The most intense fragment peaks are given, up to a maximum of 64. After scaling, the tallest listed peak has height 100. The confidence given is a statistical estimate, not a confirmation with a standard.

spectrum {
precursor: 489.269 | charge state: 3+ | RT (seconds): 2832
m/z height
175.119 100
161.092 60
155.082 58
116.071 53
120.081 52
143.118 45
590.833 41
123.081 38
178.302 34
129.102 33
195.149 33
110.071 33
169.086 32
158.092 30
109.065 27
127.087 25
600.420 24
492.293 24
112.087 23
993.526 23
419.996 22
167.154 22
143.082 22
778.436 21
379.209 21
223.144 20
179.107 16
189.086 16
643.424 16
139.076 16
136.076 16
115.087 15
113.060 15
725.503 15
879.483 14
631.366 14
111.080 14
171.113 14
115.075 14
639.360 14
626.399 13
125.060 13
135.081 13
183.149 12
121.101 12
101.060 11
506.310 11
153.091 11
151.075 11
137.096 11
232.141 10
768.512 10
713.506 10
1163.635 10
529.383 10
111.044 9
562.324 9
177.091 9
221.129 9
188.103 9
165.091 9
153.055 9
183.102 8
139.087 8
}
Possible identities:
- TSPGLNTFRLFGR (99%)
Matched intensity: 35%
Bonds covered: 7 of 12
Species: Scylla paramamosain
Order taken from the database: T1-S2, L5-R9
Ion assignments: 112.087 = imm. R-17 | 120.081 = imm. F | 158.092 = y1-17 | 161.092 = a2 | 175.119 = y1 | 189.086 = b2 | 232.141 = y2 | 379.209 = y3 | 492.293 = y4 | 562.324 = y9^2 | 590.833 = y10^2 | 631.366 = y5-17 | 639.360 = y11^2 | 778.436 = y6-17 | 879.483 = y7-17 | 993.526 = y8-17 | 1163.635 = y10-17

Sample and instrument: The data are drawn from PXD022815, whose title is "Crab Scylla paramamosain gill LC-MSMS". The sample is from Scylla paramamosain. The proteins underwent trypsin digestion. Which instrument and fragmentation? Orbitrap Fusion Lumos and HCD.